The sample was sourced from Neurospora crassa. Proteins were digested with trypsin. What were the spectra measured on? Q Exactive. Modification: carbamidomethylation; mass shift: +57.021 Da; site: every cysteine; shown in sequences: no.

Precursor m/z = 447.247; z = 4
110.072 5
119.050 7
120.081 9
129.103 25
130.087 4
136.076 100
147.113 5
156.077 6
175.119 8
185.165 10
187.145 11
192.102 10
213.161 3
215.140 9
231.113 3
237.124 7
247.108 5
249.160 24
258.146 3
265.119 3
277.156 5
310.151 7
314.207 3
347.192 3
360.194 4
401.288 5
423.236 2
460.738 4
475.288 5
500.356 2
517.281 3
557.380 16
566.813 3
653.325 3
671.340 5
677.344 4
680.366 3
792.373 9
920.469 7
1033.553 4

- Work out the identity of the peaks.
  147.113 (y1); 347.192 (y3); 475.288 (y4); 677.344 (y6); 792.373 (y7); 920.469 (y8); 460.738 (y8²⁺); 1033.553 (y9); 517.281 (y9²⁺); 566.813 (y10²⁺); 277.156 (b2); 129.103 (y1-H2O); 130.087 (y1-NH3); 258.146 (y2-H2O); 249.160 (a2); 185.165 (internal LV-CO); 187.145 (internal TL-CO); 213.161 (internal LV); 215.140 (internal TL); 237.124 (internal YT-CO); 247.108 (internal YT-H2O); 265.119 (internal YT); 314.207 (internal TLV); 136.076 (immonium Y)

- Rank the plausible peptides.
  YLYTLVLKDSDKAEK, probability 0.99

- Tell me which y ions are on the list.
  y1, y3, y4, y6, y7, y8, y9 and y10.

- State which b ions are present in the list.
  b2.

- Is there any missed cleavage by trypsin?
  Cleavage was missed after K8 and K12, for a total of 2.

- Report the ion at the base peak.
  That's immonium Y at m/z 136.076, in other words the immonium ion of tyrosine.